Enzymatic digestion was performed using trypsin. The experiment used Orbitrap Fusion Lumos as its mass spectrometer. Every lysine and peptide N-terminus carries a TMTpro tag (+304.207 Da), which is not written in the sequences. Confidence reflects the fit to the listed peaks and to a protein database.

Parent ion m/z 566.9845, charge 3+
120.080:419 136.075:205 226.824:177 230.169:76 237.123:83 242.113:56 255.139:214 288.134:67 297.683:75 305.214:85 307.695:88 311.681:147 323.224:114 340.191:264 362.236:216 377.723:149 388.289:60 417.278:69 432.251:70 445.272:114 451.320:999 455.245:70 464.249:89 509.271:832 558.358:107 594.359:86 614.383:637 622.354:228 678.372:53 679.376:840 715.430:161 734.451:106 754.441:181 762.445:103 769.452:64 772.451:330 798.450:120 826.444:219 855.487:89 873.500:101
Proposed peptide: GM(+15.99)LGFTGTYK, probability 0.99
Theoretical neutral mass: 1697.9308 Da
Backbone bonds with an ion: 9 of 9
Precursor neutral mass: 1697.932 Da
Peak identities:
120.080 419 imm F
136.075 205 imm Y
226.824 177 unassigned
230.169 76 unassigned
237.123 83 unassigned
242.113 56 unassigned
255.139 214 unassigned
288.134 67 unassigned
297.683 75 unassigned
305.214 85 whole tag
307.695 88 y2++
311.681 147 unassigned
323.224 114 unassigned
340.191 264 unassigned
362.236 216 b1+
377.723 149 y4-H2O++
388.289 60 unassigned
417.278 69 unassigned
432.251 70 unassigned
445.272 114 b2-CH4SO+
451.320 999 y1+
455.245 70 unassigned
464.249 89 unassigned
509.271 832 b2+
558.358 107 b3-CH4SO+
594.359 86 a3+
614.383 637 y2+
622.354 228 b3+
678.372 53 unassigned
679.376 840 b4+
715.430 161 y3+
734.451 106 unassigned
754.441 181 y4-H2O+
762.445 103 b5-CH4SO+
769.452 64 unassigned
772.451 330 y4+
798.450 120 a5+
826.444 219 b5+
855.487 89 y5-H2O+
873.500 101 y5+